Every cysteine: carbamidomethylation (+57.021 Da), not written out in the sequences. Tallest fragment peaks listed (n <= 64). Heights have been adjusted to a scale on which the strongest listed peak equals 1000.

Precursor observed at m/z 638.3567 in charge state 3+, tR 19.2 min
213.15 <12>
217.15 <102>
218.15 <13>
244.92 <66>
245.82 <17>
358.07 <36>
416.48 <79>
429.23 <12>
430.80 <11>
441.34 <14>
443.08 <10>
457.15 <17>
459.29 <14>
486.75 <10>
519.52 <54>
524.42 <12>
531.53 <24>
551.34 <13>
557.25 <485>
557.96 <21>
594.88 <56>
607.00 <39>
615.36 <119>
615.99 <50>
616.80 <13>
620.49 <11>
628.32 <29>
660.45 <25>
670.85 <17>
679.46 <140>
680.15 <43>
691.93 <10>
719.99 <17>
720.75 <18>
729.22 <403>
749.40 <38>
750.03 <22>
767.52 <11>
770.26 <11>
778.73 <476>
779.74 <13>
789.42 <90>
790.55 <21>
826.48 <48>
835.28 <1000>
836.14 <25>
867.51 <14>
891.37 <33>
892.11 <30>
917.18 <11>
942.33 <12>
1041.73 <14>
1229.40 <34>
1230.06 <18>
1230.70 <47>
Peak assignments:
* 217.15 = a2
* 244.92 = b2
* 358.07 = b3
* 519.52 = y13³⁺
* 557.25 = y14³⁺
* 557.96 = y9-H2O²⁺
* 594.88 = y15³⁺
* 615.36 = y10²⁺
* 660.45 = y5
* 679.46 = y11²⁺
* 729.22 = y12²⁺
* 749.40 = b13²⁺
* 778.73 = y13²⁺
* 789.42 = y6
* 790.55 = y6 isotope
* 835.28 = y14²⁺
* 891.37 = y15²⁺
* 1229.40 = y10
Matches:
* MIIVVKPNTKEEDIQR - 99%
Mods: none
Theoretical neutral mass: 1912.0452 Da
Precursor error: +1.6 ppm
Observed mass: 1912.048 Da
Residues whose order the peaks leave open: P7-K10, E12-D13, I14-R16

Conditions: Species in the dataset: Acetobacterium wieringae and Anaerotignum neopropionicum DSM 3847. Sample details: strain: Acetobacterium wieringae strain JM + Anaerotignum neopropionicum DSM 3847; material: cell pellet; treatment: carbon monoxide with 20 mM acetate; medium: basal medium with 1 mM formate, 0.1 g/L yeast extract, 20 mM acetate, CO/N2/CO2 (50:30:20) headspace; time: day 4; extract: SDS lysate, in-gel trypsin digest; fraction: gel slice 2. The proteins had been digested by trypsin. MS2 spectra: CID, acquired on LTQ Orbitrap. Low-resolution MS/MS; allow 0.5 m/z on fragment masses.